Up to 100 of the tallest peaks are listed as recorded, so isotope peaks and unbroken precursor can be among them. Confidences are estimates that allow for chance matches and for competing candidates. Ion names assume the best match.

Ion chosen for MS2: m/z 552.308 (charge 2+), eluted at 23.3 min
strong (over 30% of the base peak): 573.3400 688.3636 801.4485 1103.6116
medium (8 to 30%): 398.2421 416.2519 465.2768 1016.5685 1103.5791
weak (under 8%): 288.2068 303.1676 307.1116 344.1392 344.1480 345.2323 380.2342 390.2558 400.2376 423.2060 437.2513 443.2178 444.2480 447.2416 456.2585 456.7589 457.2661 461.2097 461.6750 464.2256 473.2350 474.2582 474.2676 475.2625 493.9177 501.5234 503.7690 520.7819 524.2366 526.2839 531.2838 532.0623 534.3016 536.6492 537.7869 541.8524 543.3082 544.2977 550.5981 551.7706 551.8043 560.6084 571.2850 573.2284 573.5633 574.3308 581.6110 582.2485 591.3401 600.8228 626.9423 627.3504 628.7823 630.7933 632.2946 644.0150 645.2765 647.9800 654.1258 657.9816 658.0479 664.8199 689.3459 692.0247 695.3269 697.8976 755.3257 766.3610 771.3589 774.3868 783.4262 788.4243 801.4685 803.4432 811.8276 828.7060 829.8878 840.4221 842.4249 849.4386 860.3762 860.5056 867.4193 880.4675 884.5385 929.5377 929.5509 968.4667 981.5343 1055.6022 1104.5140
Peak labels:
| m/z | ion |
|---|---|
| 474.27 | y(4)+ |
| 573.34 | y(5)+ |
| 688.36 | y(6)+ |
| 801.45 | y(7)+ |
| 929.54 | y(8)+ |
| 465.28 | y(8)++ |
| 1016.57 | y(9)+ |
| 303.17 | b(3)+ |
| 416.25 | b(4)+ |
| 531.28 | b(5)+ |
| 456.26 | y(4)-H2O+ |
| 456.76 | y(8)-NH3++ |
| 398.24 | b(4)-H2O+ |
| 543.31 | prec-H2O++ |
| 1103.61 | prec+ |
| 344.15 | internal DVE |
| 443.22 | internal DVEV |
| 444.25 | internal SKLD |
Sequences that fit:
#1 SSKLDVEVAR (prob. 99%)
Modifications: none; Elemental formula: C46H82N14O17; Monoisotopic mass: 1102.5982 Da; Share of listed intensity explained: 59%; Bond coverage: 6 of 9; Protein's organism: Chryseobacterium nematophagum; Measured neutral mass: 1102.601 Da; Residues whose order the peaks leave open: E7-R10

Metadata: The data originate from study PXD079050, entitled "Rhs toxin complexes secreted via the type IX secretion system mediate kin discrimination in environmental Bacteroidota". Organism(s): Chryseobacterium nematophagum. Experimental condition: material: culture supernatant (secreted proteins); time: overnight culture; extract: TCA precipitation. Cleavage enzyme: trypsin. Instrument = timsTOF HT.